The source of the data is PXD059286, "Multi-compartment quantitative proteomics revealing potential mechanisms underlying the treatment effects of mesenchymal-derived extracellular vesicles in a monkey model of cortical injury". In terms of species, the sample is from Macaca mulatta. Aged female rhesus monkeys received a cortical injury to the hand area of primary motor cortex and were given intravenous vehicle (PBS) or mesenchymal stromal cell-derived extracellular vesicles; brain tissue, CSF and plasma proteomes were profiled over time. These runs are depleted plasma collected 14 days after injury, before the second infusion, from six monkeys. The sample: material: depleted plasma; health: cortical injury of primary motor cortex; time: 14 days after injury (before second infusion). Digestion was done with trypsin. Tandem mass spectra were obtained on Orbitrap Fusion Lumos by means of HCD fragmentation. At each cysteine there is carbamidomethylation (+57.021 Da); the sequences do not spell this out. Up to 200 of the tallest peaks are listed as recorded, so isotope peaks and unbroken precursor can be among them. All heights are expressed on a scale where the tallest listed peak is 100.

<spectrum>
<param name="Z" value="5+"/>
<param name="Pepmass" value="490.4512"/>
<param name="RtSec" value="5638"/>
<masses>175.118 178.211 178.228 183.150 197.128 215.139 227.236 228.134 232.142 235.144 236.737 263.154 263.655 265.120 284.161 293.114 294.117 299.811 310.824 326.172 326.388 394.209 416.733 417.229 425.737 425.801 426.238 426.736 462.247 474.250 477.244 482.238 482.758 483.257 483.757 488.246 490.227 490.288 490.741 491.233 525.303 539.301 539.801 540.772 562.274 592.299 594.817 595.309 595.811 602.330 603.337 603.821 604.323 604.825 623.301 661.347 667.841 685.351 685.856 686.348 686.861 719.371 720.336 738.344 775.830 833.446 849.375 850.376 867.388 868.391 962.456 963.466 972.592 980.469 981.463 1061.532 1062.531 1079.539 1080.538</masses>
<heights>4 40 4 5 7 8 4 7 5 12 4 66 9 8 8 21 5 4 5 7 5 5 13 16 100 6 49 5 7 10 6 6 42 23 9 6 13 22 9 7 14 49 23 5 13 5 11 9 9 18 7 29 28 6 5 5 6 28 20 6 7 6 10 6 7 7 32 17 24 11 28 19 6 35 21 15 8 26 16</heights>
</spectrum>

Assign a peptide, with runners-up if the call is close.
EGAIHTEELVYELNPLDHRGR
Est. probability: 99%

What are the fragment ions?
- y_1, 175.12
- y_2, 232.14
- y_4, 525.30
- y_4^2, 263.15
- y_7^2, 425.74
- y_7^3, 284.16
- y_8^2, 482.76
- y_9^2, 539.30
- y_10^2, 603.82
- y_11^2, 685.35
- b_7, 738.34
- b_8, 867.39
- b_9, 980.47
- b_10, 1079.54
- y_5-NH3, 623.30
- y_7-NH3, 833.45
- y_7-H2O^2, 416.73
- y_8-NH3^2, 474.25
- y_10-H2O^2, 594.82
- y_10-NH3^2, 595.31
- b_7-H2O, 720.34
- b_8-H2O, 849.38
- b_10-H2O, 1061.53
- internal-LN, 228.13
- internal-YE-CO, 265.12
- internal-YE, 293.11
- internal-PLD, 326.17
- y_4^2 iso1, 263.66
- internal-YE iso1, 294.12
- y_7^2 iso1, 426.24
- y_7^2 iso2, 426.74
- y_8^2 iso1, 483.26
- y_8^2 iso2, 483.76
- y_9^2 iso1, 539.80
- y_10-NH3^2 iso1, 595.81
- y_10^2 iso1, 604.32
- y_10^2 iso2, 604.83
- y_11^2 iso1, 685.86
- b_8-H2O iso1, 850.38
- b_8 iso1, 868.39
- b_10-H2O iso1, 1062.53
- b_10 iso1, 1080.54

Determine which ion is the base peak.
That's y_7^2 at m/z 425.737, in other words the last 7 residues (PLDHRGR), charge 2+.

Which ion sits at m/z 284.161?
For m/z 284.161, the assignment is y_7^3: the last 7 residues (PLDHRGR), charge 3+.

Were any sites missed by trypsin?
The enzyme failed to cut after R19, giving a count of 1.